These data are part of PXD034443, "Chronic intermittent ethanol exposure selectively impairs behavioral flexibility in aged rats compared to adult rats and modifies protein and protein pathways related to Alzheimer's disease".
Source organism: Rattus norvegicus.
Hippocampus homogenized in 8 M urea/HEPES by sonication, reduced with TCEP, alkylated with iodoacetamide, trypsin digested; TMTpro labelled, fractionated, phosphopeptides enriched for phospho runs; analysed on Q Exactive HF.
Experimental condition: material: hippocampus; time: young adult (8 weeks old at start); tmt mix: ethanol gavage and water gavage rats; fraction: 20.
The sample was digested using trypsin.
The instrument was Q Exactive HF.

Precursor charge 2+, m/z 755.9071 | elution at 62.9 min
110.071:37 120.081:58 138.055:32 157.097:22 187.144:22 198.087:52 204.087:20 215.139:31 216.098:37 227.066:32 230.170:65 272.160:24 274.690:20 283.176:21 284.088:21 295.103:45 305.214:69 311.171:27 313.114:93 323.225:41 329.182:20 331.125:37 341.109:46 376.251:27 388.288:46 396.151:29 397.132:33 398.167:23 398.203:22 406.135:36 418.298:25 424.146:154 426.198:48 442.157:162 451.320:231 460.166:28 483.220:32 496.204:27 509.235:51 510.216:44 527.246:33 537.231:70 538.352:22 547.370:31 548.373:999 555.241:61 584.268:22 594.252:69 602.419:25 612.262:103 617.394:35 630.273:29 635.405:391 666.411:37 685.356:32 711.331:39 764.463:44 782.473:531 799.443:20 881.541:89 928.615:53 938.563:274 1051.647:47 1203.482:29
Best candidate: EDGGTLGVFSPK[+304.2071]
How sure: high
Runners-up: none found
Mods: a TMTpro tag on K12 | Calculated monoisotopic mass: 1509.8000 Da | Mass error: -0.2 ppm | Matched intensity: 71% | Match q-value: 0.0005 | Neutral mass: 1509.800 Da | Stretches of unproven order: E1-T5
Annotation:
y2 548.373
y4 782.473
y3 635.405
y6 938.563
y1 451.320
b5-18 442.157
b7-18 612.262
y5 881.541
tag ion 305.214
b6-18 555.241
immonium F 120.081
int(GGT-18) 198.087
y7 1051.647
b4-18 341.109
y4-18 764.463
b8-18 711.331
int(DGGT) 331.125
int(GGT) 216.098
y3-18 617.394
b2-18 227.066
int(TL) 215.139
b7 630.273
b5 460.166
int(GTL) 272.160
int(TL-28) 187.144
int(GV) 157.097
b3-18 284.088
int(GGTL) 329.182